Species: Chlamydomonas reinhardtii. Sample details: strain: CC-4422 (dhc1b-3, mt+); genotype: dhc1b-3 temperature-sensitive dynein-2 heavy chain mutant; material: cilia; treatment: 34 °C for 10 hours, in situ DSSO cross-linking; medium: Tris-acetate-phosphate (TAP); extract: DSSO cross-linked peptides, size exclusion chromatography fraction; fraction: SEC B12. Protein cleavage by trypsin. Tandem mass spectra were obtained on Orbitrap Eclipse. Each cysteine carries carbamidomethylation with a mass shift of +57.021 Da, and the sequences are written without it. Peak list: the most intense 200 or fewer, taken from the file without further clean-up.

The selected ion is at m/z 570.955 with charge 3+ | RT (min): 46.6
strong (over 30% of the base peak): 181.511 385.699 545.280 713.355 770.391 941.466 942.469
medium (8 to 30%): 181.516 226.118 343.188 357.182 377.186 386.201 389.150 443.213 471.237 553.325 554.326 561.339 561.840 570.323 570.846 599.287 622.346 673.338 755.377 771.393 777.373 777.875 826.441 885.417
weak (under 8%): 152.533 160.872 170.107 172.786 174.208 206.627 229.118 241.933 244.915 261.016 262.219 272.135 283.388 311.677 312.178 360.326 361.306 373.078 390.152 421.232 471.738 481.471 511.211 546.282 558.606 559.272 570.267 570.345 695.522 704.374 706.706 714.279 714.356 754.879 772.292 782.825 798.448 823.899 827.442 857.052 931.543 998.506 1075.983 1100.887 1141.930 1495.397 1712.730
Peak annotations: 226.12 -> int(PQ); 229.12 -> int(ID); 272.14 -> y2-NH3; 343.19 -> b2; 357.18 -> b5(2+); 377.19 -> y7-NH3(2+); 385.70 -> y7(2+); 386.20 -> y7(2+) M+1; 389.15 -> int(CID); 390.15 -> int(CID) M+1; 443.21 -> y8(2+); 471.24 -> b7(2+); 471.74 -> b7(2+) M+1; 545.28 -> y5; 546.28 -> y5 M+1; 553.33 -> b4; 554.33 -> b4 M+1; 599.29 -> int(PLCID); 673.34 -> y6; 713.36 -> b5; 714.36 -> b5 M+1; 770.39 -> y7; 771.39 -> y7 M+1; 798.45 -> a6; 826.44 -> b6; 827.44 -> b6 M+1; 885.42 -> y8; 941.47 -> b7; 942.47 -> b7 M+1; 998.51 -> y9
Putative IDs:
1. RWPLCIDPQGQANR (almost certain)
Modifications: only the fixed ones; Intensity explained: 64%; Bond coverage: 7 of 13; Protein: AAA+ ATPase domain-containing protein (CHLRE_02g107350v5, A0A2K3E2Q0); Protein positions: 3755-3768; Taxon: Chlamydomonas reinhardtii; Measured neutral mass: 1709.843 Da; Stretches of unproven order: R1-W2, P3-L4, G10-R14